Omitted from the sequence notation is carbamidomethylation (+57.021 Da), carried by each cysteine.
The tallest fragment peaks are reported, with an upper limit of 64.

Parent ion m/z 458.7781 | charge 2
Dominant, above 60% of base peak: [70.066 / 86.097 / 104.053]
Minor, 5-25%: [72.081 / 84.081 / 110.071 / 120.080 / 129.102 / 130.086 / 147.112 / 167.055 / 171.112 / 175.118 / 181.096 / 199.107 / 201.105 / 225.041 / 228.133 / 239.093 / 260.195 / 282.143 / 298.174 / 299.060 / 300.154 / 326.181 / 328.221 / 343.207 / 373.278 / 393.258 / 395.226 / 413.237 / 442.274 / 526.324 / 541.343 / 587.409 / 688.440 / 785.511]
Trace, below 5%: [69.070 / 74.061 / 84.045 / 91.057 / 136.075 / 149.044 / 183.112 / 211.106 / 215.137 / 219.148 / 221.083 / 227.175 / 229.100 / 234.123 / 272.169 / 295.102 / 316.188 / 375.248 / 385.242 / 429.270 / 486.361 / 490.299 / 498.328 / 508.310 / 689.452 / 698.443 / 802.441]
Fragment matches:
147.112: y1+ +K
260.195: y2+ +L
373.278: y3+ +L
486.361: y4+ +I
587.409: y5+ +T
785.511: y7+ +PT
393.258: y7++
229.100: b2+ +MP
129.102: y1-H2O+
130.086: y1-NH3+
201.105: a2+
171.112: PT-CO internal
181.096: PT-H2O internal
199.107: PT internal
215.137: TI internal
227.175: IL internal
282.143: PTT-H2O internal
300.154: PTT internal
328.221: TIL internal
413.237: PTTI internal
429.270: TTIL internal
526.324: PTTIL internal
70.066: immonium P
74.061: immonium T
84.081: immonium K-NH3
86.097: immonium L/I
104.053: immonium M
Call: MPTTILLK, probability 0.99
Monoisotopic mass: 915.5463 Da | Explained intensity: 68% | Backbone bonds with an ion: 7 of 7 | Protein: DNA-directed RNA polymerase subunit beta (rpoB, A0A0K2GAJ6) | Protein positions: 210-217 | Observed mass: 915.542 Da | Order taken from the database: none

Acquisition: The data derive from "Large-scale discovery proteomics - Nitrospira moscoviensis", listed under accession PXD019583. Derived from Nitrospira moscoviensis. Recorded for this sample: run type: fraction series; strain: M-1; genome: NZ_CP011801.1; material: cells; medium: NOB mineral salts medium with nitrite; setting: membrane bioreactor, steady state; extract: soluble protein fraction, high pH reversed-phase fractionated; fraction: high pH fraction 6. The protease here was trypsin. Instrument of acquisition: Q Exactive.